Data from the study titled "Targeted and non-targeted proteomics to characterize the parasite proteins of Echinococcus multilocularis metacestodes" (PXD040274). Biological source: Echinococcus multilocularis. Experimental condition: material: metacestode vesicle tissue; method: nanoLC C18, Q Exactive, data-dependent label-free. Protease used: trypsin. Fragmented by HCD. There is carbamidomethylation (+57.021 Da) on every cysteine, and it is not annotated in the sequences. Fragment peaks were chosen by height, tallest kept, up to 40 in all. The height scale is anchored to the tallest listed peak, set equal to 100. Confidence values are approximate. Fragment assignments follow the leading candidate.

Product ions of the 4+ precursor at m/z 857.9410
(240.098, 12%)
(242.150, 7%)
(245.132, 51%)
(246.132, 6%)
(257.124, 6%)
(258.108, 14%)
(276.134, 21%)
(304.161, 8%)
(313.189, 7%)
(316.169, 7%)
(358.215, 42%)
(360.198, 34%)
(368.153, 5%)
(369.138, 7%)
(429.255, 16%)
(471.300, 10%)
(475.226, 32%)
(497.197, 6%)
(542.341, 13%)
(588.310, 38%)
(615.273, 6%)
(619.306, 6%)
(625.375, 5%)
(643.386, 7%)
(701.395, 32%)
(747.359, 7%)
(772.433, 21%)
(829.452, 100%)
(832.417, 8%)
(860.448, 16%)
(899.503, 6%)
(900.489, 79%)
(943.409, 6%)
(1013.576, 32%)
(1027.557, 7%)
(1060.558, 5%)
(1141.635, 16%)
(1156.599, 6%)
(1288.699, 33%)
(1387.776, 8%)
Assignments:
829.452	y8
900.489	y9
245.132	b2
358.215	b3
588.310	y5
360.198	y3
1288.699	y12
701.395	y6
1013.576	y10
475.226	y4
772.433	y7
276.134	int. FQ
1141.635	y11
258.108	int. QE
542.341	b5
240.098	int. QE-H2O
471.300	b4
1387.776	y13
242.150	int. QL
313.189	int. QLA
1027.557	b9
643.386	b6
899.503	b8
257.124	int. QQ
1156.599	b10
625.375	b6-H2O
ID: MLILATQQQEQEAGDGTNLVFQLAGALLDNAR 99%
Elemental formula: C147H242N42O50S | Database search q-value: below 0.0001 | Protein: T-complex protein 1 subunit theta (EmuJ_000683800, A0A068YAT9) | Position in protein: 85-116 | Taxon: Echinococcus multilocularis | Observed mass: 3427.735 Da | Residues whose order the peaks leave open: M1-L2, Q11-L19, N30-R32